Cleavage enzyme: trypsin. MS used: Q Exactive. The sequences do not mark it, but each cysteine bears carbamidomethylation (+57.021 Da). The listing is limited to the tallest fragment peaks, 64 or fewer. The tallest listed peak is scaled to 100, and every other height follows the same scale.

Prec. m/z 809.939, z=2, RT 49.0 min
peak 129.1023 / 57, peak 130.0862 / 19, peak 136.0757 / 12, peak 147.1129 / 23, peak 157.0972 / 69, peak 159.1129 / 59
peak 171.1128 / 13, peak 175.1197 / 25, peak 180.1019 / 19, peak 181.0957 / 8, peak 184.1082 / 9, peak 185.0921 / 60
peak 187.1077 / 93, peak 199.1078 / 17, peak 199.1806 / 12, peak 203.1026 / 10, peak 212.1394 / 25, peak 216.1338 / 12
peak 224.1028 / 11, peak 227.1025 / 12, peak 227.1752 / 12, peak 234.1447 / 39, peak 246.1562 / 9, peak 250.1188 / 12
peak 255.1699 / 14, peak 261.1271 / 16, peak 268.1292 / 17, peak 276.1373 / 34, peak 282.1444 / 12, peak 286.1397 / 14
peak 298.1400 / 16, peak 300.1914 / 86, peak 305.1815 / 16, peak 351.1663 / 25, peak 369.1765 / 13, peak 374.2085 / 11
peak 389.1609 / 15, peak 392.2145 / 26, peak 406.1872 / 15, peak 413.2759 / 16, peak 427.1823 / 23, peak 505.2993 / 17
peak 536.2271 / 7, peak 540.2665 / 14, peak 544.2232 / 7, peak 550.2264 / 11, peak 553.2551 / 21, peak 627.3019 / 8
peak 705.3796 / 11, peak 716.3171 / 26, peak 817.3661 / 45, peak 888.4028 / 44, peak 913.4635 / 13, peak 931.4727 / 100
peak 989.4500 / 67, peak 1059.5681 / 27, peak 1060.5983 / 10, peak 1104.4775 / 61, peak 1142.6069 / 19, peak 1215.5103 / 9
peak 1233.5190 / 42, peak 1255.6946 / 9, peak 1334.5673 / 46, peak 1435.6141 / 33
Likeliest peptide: SVLLM[Oxidation]KPEAELSASK
Posterior probability: 99%
Modified residues: oxidation on M5
Measured neutral mass: 1617.863 Da
Explained peaks: {"y1": 147.1129, "y2": 234.1447, "y3": 305.1815, "y4": 392.2145, "y5": 505.2993, "y7": 705.3796, "y9": 931.4727, "y10": 1059.5681, "b2": 187.1077, "b3": 300.1914, "b4": 413.2759, "y1-H2O": 129.1023, "y1-NH3": 130.0862, "y2-H2O": 216.1338, "y9-H2O": 913.4635, "y11-CH4SO": 1142.6069, "y12-CH4SO": 1255.6946, "a2": 159.1129, "PEA internal": 298.1400, "LLM[Oxidation] internal": 374.2085, "PEAE internal": 427.1823, "PEAEL internal": 540.2665, "PEAELS internal": 627.3019}